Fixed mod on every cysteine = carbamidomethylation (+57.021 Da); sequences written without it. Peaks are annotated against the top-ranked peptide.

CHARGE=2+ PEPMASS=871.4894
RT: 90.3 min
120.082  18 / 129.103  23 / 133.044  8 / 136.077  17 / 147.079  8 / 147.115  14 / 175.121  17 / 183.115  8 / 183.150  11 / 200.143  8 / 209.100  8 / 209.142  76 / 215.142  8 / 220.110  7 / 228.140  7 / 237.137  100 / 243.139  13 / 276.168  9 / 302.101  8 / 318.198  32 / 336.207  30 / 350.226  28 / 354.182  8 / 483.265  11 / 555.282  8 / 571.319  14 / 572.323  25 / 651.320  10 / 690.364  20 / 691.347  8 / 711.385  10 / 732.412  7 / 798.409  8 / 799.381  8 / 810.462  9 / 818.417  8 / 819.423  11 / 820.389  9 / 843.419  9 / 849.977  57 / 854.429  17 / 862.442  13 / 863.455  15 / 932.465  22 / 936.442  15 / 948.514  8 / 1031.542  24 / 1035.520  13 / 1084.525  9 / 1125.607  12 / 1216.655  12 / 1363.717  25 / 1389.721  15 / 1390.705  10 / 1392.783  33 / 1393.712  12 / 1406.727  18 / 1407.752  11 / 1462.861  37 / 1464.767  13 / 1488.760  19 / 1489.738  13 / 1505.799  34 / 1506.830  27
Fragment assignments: 175.121 y1 +R | 690.364 y6 | 932.465 y8 +LE | 1031.542 y9 +V | 1406.727 y12 +FGK[+43.0058] | 1505.799 y13 +V | 237.137 b2 +HV | 336.207 b3 +V | 483.265 b4 +F | 711.385 b6 +GK[+43.0058] | 810.462 b7 +V | 1389.721 y12-NH3 | 1488.760 y13-NH3 | 318.198 b3-H2O | 209.142 a2 | 120.082 immonium F
Likeliest peptide: HVVFGK[+43.0058]VLEGMEVVR
Probability: 0.90
Other contenders: nothing close
Elemental formula: C78H128N22O21S
Calculated mass: 1740.9345 Da
Precursor error: +17.1 ppm
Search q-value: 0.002
Organism: Homo sapiens
Precursor neutral mass: 1740.964 Da

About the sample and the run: Material from Homo sapiens was analysed. Sample details: strain: HK-2; material: cells. The enzyme used for digestion was trypsin. The fragmentation method was HCD, and the measurements were made on Q Exactive.